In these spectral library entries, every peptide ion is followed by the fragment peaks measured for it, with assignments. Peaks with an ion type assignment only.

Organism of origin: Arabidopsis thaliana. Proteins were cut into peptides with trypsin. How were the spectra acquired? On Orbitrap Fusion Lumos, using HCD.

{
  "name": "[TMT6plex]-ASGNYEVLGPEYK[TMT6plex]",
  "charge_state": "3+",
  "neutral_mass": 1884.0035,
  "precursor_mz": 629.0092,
  "mz": [136.076,155.082,199.108,227.103,230.170,284.124,293.114,376.277,383.222,388.240,411.732,445.262,539.341,559.305,650.374,668.384,694.374,722.369,765.436,822.458,823.416,834.392,851.412,922.485,935.542,950.480,1063.564,1120.586],
  "relInt": [230,71,100,96,314,54,31,399,260,37,31,54,525,413,75,258,88,335,415,496,52,28,1000,57,121,418,140,99],
  "ion": ["Imm-Y","internal GP","internal PE-CO","internal PE","intact tag","internal GPE","internal YE","y1","y4^2","b2","y5^2","b3","y2","b4","y3-H2O","y3","a5","b5","y4","y5","a6","b6-NH3","b6","a7","y6","b7","b8","b9"]
}
Conf.: secure

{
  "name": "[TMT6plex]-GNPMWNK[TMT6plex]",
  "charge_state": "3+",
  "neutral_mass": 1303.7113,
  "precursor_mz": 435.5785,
  "mz": [159.092,230.171,287.192,330.190,373.240,376.277,401.235,473.293,490.320,498.288,601.334,629.328,659.372,676.399],
  "relInt": [242,163,42,23,89,216,1000,39,277,86,96,145,29,255],
  "ion": ["Imm-W","intact tag","b1","y3-NH3^2","a2","y1","b2","y2-NH3","y2","b3","a4","b4","y3-NH3","y3"]
}
Conf.: secure

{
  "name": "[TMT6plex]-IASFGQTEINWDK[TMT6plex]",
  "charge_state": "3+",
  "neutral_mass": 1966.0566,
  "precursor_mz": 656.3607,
  "mz": [120.081,159.091,186.087,213.087,230.170,231.097,330.682,343.255,376.276,414.292,483.313,491.303,501.324,630.383,648.393,677.383,705.415,774.400,791.426,805.476,833.473,887.483,904.510,916.507,934.520,1035.568,1063.563],
  "relInt": [281,188,103,79,484,103,111,109,1000,138,114,800,369,128,560,567,419,194,711,116,545,91,174,132,173,96,571],
  "ion": ["Imm-F","Imm-W","internal GQ","internal TE-H2O","intact tag","internal TE","y3-NH3^2","b1","y1","b2","b3-H2O","y2","b3","b4-H2O","b4","y3","b5","y4-NH3","y4","a6","b6","y5-NH3","y5","b7-H2O","b7","a8","b8"]
}
Conf.: secure

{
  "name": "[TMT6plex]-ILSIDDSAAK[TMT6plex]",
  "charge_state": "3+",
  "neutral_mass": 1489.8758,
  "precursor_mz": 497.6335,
  "mz": [159.076,229.119,230.170,231.061,315.260,343.255,376.276,447.314,456.339,518.351,525.361,543.371,605.383,628.459,638.445,656.455,771.481,817.427,886.508,955.529,973.541],
  "relInt": [51,50,342,80,78,227,906,1000,263,334,227,609,95,61,112,224,251,38,288,190,52],
  "ion": ["internal SA","internal ID","intact tag","internal DD","a1","b1","y1","y2","b2","y3","b3-H2O","b3","y4","a4","b4-H2O","b4","b5","y6-H2O","b6","b7-H2O","b7"]
}
Conf.: secure

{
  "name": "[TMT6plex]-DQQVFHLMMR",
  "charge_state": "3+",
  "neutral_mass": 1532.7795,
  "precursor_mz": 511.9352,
  "mz": [110.071,120.081,158.093,175.119,223.156,230.170,251.151,257.140,285.135,289.133,306.160,344.176,345.198,398.219,417.711,437.201,473.257,492.760,505.931,506.264,550.285,573.319,601.315,670.317,672.389,683.359,687.344,700.384,819.458,834.412,847.452,933.480],
  "relInt": [497,409,39,220,68,270,87,47,64,96,49,328,146,60,77,334,375,142,54,67,742,129,1000,46,143,43,682,563,86,583,368,112],
  "ion": ["Imm-H","Imm-F","y1-NH3","y1","internal HL-CO","intact tag","internal HL","internal FH-CO","internal FH","y2-NH3","y2","y5^2","b1","internal FHL","y6^2","y3","b2","b6^2","precursor-H2O^3","precursor-NH3^3","y4","a3","b3","y5-NH3","a4","b4-NH3","y5","b4","a5","y6","b5","y7"]
}
Conf.: secure

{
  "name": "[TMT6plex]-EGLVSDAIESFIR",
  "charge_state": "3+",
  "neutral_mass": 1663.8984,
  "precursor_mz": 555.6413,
  "mz": [120.081,157.134,158.093,175.072,175.119,185.129,203.067,215.140,230.171,235.109,243.135,271.177,274.104,284.125,288.204,302.136,346.141,364.152,416.236,418.246,435.273,501.325,504.295,505.279,522.305,529.320,600.394,628.389,633.338,651.348,697.411,715.421,746.422,764.432,812.438,830.448,835.470,873.490,883.475,901.485,950.497,1014.570,1019.519,1037.529],
  "relInt": [40,53,18,18,171,19,105,34,18,19,34,66,63,28,57,15,35,24,130,24,88,132,12,18,489,934,50,425,128,1000,54,88,17,362,34,771,163,35,22,481,91,26,20,108],
  "ion": ["Imm-F","internal AI-CO","y1-NH3","internal SD-CO","y1","internal AI","internal SD","internal IE-CO","intact tag","internal SF","internal IE","y2-NH3","internal SDA","internal VSD-H2O","y2","internal VSD","internal ESF-H2O","internal ESF","b2","y3-NH3","y3","a3","y4-H2O","y4-NH3","y4","b3","a4","b4","y5-H2O","y5","b5-H2O","b5","y6-H2O","y6","b6-H2O","b6","y7","a7","b7-H2O","b7","y8","b8","y9-H2O","y9"]
}
Conf.: secure